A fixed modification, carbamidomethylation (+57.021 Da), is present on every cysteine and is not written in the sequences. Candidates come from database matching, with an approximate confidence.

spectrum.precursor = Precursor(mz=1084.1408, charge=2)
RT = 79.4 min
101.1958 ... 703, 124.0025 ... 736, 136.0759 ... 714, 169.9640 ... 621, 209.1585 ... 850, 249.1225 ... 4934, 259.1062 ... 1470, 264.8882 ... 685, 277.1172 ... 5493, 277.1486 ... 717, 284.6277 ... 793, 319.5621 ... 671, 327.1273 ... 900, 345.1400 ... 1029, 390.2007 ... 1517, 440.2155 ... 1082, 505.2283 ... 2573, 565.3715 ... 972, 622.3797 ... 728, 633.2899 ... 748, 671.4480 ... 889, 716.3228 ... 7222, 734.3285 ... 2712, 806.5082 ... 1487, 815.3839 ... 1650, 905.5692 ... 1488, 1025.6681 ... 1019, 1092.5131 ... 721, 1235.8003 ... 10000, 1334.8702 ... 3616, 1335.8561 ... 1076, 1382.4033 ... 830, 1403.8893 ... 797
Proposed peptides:
  (ac)-AYLDQTVVPILLQGLAVLAK - toss-up, 40%
Interpreted peaks: 136.0759 -> immonium Y | 249.1225 -> a2 | 259.1062 -> b2-H2O | 277.1172 -> b2 | 327.1273 -> int DQT-H2O | 345.1400 -> int DQT | 390.2007 -> b3 | 505.2283 -> b4 | 565.3715 -> int PILLQ | 633.2899 -> b5 | 671.4480 -> y7 | 716.3228 -> b6-H2O | 734.3285 -> b6 | 815.3839 -> b7-H2O | 1025.6681 -> y10 | 1235.8003 -> y12 | 1334.8702 -> y13

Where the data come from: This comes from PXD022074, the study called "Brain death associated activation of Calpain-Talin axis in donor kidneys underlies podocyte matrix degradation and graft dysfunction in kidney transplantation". The sample comes from Homo sapiens. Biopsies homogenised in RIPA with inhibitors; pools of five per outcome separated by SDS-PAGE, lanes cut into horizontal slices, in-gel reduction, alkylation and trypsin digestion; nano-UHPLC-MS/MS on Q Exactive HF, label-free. Conditions of this sample: run type: fraction series; material: kidney cortex biopsy, pooled; fraction: gel slice 22. Protein cleavage by trypsin. Instrument | Q Exactive HF.